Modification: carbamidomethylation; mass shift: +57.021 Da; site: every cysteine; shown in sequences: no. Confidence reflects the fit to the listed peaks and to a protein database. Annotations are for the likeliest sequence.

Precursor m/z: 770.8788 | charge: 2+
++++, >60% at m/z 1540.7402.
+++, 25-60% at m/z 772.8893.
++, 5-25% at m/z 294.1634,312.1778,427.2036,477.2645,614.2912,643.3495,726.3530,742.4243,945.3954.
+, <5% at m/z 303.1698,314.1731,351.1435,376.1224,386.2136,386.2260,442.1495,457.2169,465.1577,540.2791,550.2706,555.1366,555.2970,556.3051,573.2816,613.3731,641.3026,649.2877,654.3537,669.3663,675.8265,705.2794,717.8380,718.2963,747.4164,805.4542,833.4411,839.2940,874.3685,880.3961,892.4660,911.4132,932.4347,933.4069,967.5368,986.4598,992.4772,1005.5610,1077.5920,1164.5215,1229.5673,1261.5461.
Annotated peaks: {"y2 +HR": 312.1778, "y3 +D": 427.2036, "y4 +K": 555.2970, "y6 +HI": 805.4542, "y7 +S": 892.4660, "y8 +L": 1005.5610, "b4": 465.1577, "b6 +AL": 649.2877, "b9 +SHI": 986.4598, "b11 +KD": 1229.5673, "y12-H2O^2+": 726.3530, "b7-H2O": 718.2963, "precursor": 1540.7402}
Peptide matches:
1. ADYDALSHIKDHR	confident
Formula: C66H101N21O22; Precursor error: +0.0 ppm; Share of listed intensity explained: 49%; Observed mass: 1539.743 Da; Stretches of unproven order: A1-D4, H8-I9, H12-R13

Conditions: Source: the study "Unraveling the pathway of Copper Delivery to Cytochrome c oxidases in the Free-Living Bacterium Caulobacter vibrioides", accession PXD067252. Sample source (organism): Caulobacter vibrioides NA1000. Sample conditions: strain: NA1000; material: whole cells. The digesting enzyme was trypsin. Run on timsTOF Pro.